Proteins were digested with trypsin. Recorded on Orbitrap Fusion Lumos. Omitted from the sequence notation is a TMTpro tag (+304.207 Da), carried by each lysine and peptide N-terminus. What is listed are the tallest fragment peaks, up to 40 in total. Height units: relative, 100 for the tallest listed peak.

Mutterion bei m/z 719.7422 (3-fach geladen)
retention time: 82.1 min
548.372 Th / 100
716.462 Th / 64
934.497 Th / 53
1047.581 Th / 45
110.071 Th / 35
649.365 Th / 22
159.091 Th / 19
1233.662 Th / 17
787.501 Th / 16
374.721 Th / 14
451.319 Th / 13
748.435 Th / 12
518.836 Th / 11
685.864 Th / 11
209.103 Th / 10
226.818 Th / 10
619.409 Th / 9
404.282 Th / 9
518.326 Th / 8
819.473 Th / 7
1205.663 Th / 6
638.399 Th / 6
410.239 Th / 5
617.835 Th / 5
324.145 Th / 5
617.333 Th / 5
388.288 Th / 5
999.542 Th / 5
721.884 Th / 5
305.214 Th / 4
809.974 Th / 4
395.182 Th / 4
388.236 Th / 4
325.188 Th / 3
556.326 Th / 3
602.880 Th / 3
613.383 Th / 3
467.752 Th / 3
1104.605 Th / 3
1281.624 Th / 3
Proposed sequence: VNMVADLWHAPAPK, probability 99%
Formula: C87[13C]14H159N21[15N]4O24S; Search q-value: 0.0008; Termini: one end was not made by the enzyme; Stretches of unproven order: none
Peak labels: 451.319 y1, 548.372 y2, 619.409 y3, 716.462 y4, 787.501 y5, 404.282 b1, 518.326 b2, 649.365 b3, 748.435 b4, 819.473 b5, 934.497 b6, 1047.581 b7, 1233.662 b8, 685.864 b9(2+), 1205.663 a8, 209.103 HA internal, 324.145 WH internal, 395.182 WHA internal, 110.071 immonium H, 159.091 immonium W, 305.214 intact tag